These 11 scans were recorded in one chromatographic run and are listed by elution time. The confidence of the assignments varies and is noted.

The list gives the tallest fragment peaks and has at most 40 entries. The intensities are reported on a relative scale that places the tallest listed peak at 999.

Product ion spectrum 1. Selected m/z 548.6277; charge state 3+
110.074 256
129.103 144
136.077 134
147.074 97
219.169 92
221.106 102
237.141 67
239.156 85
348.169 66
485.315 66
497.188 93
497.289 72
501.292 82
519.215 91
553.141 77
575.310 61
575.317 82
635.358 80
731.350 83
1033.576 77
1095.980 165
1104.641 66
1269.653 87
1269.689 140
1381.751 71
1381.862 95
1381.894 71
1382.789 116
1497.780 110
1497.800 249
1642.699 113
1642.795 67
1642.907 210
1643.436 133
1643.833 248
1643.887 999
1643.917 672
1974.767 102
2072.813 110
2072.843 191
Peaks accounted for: immonium H at 110.074, immonium Y at 136.077, y(1) at 147.074, b(4) at 485.315, b(10)^2+ at 635.358, b(8) at 1033.576, y(10)-H2O at 1269.653, b(10) at 1269.689, b(11) at 1382.789, b(12) at 1497.800, prec at 1643.887
Assignment: VTRKAYWQVHLDQ
Conf.: 0.90
Modified residues: none | Monoisotopic mass: 1642.8580 Da | Mass error: +2.0 ppm | Intensity explained: 39% | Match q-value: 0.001

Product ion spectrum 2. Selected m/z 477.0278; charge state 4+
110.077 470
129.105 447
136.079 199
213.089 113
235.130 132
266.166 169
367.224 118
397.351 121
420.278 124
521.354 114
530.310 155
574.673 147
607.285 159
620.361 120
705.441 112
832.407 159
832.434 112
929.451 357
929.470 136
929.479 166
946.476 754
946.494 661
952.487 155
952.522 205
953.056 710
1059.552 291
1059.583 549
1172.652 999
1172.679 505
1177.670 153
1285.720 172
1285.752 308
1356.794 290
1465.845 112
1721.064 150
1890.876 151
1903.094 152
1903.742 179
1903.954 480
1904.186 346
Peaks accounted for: b(7)^2+ at 367.224, b(6) at 620.361, y(6)-NH3 at 832.407, y(7)-NH3 at 929.470, y(7) at 946.494, prec^2+ at 953.056, y(8) at 1059.583, y(9) at 1172.652, y(10) at 1285.752, y(11) at 1356.794
Assignment: SPHKVAIIIPFRNRQE
Conf.: 0.90
Modified residues: none | Monoisotopic mass: 1904.0744 Da | Mass error: +4.0 ppm | Intensity explained: 37% | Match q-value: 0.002

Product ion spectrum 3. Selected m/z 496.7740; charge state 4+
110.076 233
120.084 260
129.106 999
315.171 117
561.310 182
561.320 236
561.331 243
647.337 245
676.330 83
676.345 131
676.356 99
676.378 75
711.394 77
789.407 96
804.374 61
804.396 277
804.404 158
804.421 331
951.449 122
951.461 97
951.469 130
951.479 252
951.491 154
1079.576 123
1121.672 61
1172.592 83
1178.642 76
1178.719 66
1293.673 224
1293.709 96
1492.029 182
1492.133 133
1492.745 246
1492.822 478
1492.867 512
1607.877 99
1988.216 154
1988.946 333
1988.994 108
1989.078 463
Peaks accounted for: int(AKD) at 315.171, y(5) at 561.320, y(12)^2+ at 647.337, y(6) at 676.345, y(13)^2+ at 711.394, b(7)-NH3 at 789.407, y(8) at 804.404, y(9) at 951.469, y(10) at 1079.576, y(11) at 1178.642, y(12) at 1293.673, y(14) at 1492.822
Assignment: TRAYAKDVKFGADARALM
Conf.: 0.90
Modified residues: none | Monoisotopic mass: 1983.0360 Da | Mass error: +15.5 ppm | Intensity explained: 26% | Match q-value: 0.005

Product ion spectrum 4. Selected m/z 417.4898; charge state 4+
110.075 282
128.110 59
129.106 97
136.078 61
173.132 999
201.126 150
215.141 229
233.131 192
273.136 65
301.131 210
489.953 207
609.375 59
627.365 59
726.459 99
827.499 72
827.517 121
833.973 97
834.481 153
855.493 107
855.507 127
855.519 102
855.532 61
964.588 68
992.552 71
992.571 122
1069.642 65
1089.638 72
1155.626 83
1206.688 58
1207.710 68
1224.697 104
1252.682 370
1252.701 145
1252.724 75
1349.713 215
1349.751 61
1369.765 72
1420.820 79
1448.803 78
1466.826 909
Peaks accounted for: immonium H at 110.075, immonium Y at 136.078, a(2) at 173.132, b(2) at 201.126, y(2) at 215.141, int(YH-CO) at 273.136, int(YH) at 301.131, y(6) at 726.459, prec^2+ at 833.973, prec^2+ isotope at 834.481, y(8)-H2O at 964.588, y(9) at 1069.642, y(10) at 1206.688, y(10) isotope at 1207.710, y(11) at 1369.765, y(12)-H2O at 1448.803, y(12) at 1466.826
Assignment: SLPYHSQKLRLEPV
Conf.: 0.90
Modified residues: none | Monoisotopic mass: 1665.9202 Da | Mass error: +5.9 ppm | Intensity explained: 58% | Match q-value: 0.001

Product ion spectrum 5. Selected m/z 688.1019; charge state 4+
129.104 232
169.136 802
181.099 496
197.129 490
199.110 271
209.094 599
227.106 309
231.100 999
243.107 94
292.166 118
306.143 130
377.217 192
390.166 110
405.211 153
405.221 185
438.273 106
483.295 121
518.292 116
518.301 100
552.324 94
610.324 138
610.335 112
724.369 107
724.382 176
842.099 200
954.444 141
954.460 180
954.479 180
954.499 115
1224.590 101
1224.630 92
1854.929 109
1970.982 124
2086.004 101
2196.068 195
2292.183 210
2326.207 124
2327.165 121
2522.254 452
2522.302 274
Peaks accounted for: a(2) at 199.110, b(2)-H2O at 209.094, b(2) at 227.106, y(2) at 231.100, b(3)-H2O at 306.143, int(PEY) at 390.166, b(4)-H2O at 405.211, int(PVIQ) at 438.273, b(5)-H2O at 518.301, int(PVIQN) at 552.324, int(PRQID) at 610.335, int(PRQIDN) at 724.382, y(8) at 954.460, y(17) at 2086.004, y(18)-H2O at 2196.068, y(19) at 2327.165
Assignment: EPPVIQNPEYKGEWKPRQIDNPD
Conf.: 0.60

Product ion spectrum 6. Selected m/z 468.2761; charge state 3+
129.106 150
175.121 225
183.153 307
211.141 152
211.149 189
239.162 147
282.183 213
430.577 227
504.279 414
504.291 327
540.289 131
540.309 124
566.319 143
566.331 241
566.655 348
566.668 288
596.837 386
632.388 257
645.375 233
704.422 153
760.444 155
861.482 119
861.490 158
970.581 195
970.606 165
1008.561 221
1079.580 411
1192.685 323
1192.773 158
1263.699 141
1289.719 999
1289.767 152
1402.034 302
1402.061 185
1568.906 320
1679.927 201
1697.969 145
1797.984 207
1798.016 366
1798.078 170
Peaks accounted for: y(1) at 175.121, a(2) at 183.153, b(2) at 211.141, int(PLA) at 282.183, y(11)^3+ at 430.577, y(4) at 504.279, y(9)^2+ at 540.289, y(10)^2+ at 596.837, y(5) at 632.388, y(11)^2+ at 645.375, y(6) at 760.444, y(7) at 861.482, y(8) at 1008.561, y(9) at 1079.580, y(10) at 1192.685, y(11) at 1289.719
Assignment: LPLAFTQKTIDR
Conf.: 0.99
Modified residues: none | Monoisotopic mass: 1401.7980 Da | Mass error: +6.0 ppm | Intensity explained: 49% | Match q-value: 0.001

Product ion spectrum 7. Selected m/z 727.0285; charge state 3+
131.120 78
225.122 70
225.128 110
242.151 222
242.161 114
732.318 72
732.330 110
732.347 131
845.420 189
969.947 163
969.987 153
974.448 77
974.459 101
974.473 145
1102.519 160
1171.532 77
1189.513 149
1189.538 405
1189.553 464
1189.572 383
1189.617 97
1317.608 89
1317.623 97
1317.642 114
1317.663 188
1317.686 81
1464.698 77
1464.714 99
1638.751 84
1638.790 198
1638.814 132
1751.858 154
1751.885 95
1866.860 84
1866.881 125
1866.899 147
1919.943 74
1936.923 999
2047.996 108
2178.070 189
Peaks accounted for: b(2)-NH3 at 225.122, b(2) at 242.151, y(6) at 732.330, y(7) at 845.420, y(8) at 974.459, y(9) at 1102.519, y(10)-H2O at 1171.532, y(10) at 1189.538, b(12)-NH3 at 1317.623, y(11) at 1317.642, y(12) at 1464.714, y(14) at 1638.790, y(15) at 1751.858, y(16) at 1866.881, y(17)-H2O at 1919.943, y(18)-H2O at 2047.996
Assignment: LQADLSSFKSQELNERNEA
Conf.: 0.99
Modified residues: none | Monoisotopic mass: 2178.0553 Da | Mass error: +3.8 ppm | Intensity explained: 35% | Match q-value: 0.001

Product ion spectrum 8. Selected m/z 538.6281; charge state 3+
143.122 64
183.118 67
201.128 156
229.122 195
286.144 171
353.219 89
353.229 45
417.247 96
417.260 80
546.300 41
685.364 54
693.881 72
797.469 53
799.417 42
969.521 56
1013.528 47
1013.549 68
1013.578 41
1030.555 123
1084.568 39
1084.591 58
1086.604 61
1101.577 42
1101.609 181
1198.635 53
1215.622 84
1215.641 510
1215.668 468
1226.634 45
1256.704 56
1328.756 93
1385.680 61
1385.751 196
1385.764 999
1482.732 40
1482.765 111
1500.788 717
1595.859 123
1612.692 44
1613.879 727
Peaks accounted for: a(2) at 201.128, b(2) at 229.122, b(3) at 286.144, y(3) at 417.247, y(4) at 546.300, y(5)-NH3 at 685.364, y(6)-H2O at 797.469, b(8) at 799.417, y(8)-NH3 at 1013.528, y(8) at 1030.555, y(9)-NH3 at 1084.568, y(9) at 1101.609, y(10)-NH3 at 1198.635, y(10) at 1215.641, y(11) at 1328.756, y(12) at 1385.751, y(13)-H2O at 1482.765, y(13) at 1500.788, prec at 1613.879
Assignment: LDGLNASQIRELRE
Conf.: 0.99
Modified residues: none | Monoisotopic mass: 1612.8533 Da | Mass error: +5.7 ppm | Intensity explained: 57% | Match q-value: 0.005

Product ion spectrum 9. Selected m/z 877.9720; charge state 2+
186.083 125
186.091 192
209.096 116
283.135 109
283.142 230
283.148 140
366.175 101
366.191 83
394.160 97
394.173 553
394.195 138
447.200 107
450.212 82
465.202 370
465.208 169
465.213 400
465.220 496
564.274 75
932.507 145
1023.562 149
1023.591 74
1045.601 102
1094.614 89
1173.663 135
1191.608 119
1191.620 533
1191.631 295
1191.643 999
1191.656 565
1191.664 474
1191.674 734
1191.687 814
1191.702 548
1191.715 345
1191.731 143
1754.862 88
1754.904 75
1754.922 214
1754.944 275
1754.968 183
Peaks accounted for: b(2) at 209.096, a(4) at 366.175, b(4) at 394.173, b(5)-H2O at 447.200, b(5) at 465.208, b(6) at 564.274, y(9) at 1023.562, y(10) at 1094.614, y(11)-H2O at 1173.663, y(11) at 1191.656, prec at 1754.922
Assignment: [-17.0265]-QPGQAVPAGSHVRLNLQ
Conf.: 0.90
Modified residues: cyclisation to pyroglutamate on the N-terminus | Monoisotopic mass: 1753.9224 Da | Mass error: +4.0 ppm | Intensity explained: 21% | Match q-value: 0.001

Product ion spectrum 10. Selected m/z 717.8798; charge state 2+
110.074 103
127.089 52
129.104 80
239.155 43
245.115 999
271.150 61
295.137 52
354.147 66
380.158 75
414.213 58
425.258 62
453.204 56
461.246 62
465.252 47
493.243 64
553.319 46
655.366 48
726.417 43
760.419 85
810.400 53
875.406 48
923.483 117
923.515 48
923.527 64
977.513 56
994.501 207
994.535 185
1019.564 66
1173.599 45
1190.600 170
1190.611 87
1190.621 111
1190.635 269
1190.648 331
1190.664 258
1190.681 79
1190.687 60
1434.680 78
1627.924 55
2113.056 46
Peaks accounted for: immonium H at 110.074, a(2) at 127.089, y(2) at 245.115, b(5)-NH3 at 380.158, int(IHY) at 414.213, b(6)-NH3 at 493.243, b(8) at 760.419, b(9) at 923.483, b(10)-NH3 at 977.513, b(10) at 994.501, b(12)-NH3 at 1173.599, b(12) at 1190.635
Assignment: GPNGAIIHYAPVPE
Conf.: 0.90
Modified residues: none | Monoisotopic mass: 1433.7303 Da | Mass error: +10.3 ppm | Intensity explained: 47% | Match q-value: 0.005

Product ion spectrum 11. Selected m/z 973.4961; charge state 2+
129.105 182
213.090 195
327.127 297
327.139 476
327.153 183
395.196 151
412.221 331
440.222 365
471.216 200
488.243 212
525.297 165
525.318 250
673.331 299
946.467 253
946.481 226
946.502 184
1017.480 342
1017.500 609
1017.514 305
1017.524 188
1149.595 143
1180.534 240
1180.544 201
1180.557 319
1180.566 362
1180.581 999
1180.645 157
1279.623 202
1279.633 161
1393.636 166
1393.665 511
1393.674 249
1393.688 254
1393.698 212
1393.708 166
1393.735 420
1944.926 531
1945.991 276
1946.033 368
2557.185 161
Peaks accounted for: int(PDN) at 327.127, a(4) at 412.221, b(4) at 440.222, y(4)-NH3 at 471.216, y(4) at 488.243, y(6) at 673.331, y(9) at 946.467, y(10) at 1017.500, y(11) at 1180.557, y(12) at 1279.623, y(13) at 1393.674, prec at 1945.991
Assignment: LPDNINVYATTAANPRES
Conf.: 0.90
Modified residues: none | Monoisotopic mass: 1944.9541 Da | Mass error: +12.1 ppm | Intensity explained: 31% | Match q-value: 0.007

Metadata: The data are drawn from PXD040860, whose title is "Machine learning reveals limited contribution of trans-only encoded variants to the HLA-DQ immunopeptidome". Sample source (organism): Homo sapiens. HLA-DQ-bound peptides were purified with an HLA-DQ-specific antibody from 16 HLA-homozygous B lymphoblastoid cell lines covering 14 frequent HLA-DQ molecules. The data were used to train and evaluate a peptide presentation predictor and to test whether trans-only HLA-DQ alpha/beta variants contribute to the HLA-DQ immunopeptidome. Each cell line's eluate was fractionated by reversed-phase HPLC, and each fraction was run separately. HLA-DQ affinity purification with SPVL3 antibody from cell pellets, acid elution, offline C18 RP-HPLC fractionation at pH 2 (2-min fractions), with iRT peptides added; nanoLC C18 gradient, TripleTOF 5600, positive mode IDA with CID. Sample conditions: run type: fraction series; strain: IHW09100; material: HLA-homozygous B lymphoblastoid cells; medium: RPMI with 15% fetal bovine serum and sodium pyruvate; extract: HLA-DQ-bound peptides (SPVL3 antibody affinity eluate); fraction: RP-HPLC fraction 20. Sample preparation did not include digestion with a protease. Run on TripleTOF 5600.